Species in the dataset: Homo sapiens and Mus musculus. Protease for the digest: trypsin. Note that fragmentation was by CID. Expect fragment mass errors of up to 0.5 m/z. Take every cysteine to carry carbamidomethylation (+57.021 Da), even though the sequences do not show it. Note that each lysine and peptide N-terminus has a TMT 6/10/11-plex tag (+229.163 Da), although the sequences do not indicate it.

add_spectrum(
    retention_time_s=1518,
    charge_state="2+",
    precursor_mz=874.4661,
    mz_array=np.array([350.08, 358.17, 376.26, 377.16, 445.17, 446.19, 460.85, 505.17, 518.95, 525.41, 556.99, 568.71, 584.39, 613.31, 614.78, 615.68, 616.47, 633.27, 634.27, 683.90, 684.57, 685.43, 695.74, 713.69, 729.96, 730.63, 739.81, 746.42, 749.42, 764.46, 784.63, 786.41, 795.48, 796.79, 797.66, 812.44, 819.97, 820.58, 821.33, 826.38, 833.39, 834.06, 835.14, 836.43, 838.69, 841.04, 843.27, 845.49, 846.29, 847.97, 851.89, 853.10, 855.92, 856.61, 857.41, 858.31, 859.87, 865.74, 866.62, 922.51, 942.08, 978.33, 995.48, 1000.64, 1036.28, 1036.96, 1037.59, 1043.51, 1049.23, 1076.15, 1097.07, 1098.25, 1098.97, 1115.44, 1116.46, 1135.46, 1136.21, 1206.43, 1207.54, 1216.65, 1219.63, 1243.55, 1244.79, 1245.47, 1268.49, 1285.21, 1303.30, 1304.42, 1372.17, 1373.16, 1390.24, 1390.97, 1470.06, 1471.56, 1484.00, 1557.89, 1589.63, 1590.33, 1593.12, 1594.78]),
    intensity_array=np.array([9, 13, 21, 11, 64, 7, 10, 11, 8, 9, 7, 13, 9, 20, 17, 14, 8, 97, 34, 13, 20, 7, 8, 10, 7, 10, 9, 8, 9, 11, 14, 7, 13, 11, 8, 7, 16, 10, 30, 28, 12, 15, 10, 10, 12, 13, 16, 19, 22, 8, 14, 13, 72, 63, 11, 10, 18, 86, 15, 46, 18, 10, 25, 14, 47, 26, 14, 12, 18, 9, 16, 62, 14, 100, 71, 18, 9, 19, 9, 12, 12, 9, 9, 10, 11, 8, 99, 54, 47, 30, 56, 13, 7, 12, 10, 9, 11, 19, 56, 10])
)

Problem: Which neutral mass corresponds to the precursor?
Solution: 1746.918 Da [(m/z − 1.00728) × 2].

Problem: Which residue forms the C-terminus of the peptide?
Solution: It is lysine (K).

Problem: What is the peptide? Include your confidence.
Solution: QSPAVNSSDQEK
Confidence in the match: 0.99
Could also be: n/a

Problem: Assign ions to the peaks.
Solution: b(1) (358.17) | y(1) (376.26) | b(2) (445.17) | b(2) isotope (446.19) | y(2) (505.17) | y(7)^2+ (518.95) | b(4) (613.31) | y(3) (633.27) | y(3) isotope (634.27) | y(11)^2+ (695.74) | b(6) (826.38) | precursor-H2O^2+ (865.74) | y(6) (922.51) | y(7) (1036.28) | b(9) (1115.44) | b(9) isotope (1116.46) | y(8) (1135.46) | y(9) (1206.43) | y(9) isotope (1207.54) | b(10) (1243.55) | y(10) (1303.30) | y(10) isotope (1304.42)

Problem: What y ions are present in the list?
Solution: y1, y2, y3, y6, y7, y8, y9, y10 and y11.

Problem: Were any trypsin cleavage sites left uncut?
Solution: Count: 0.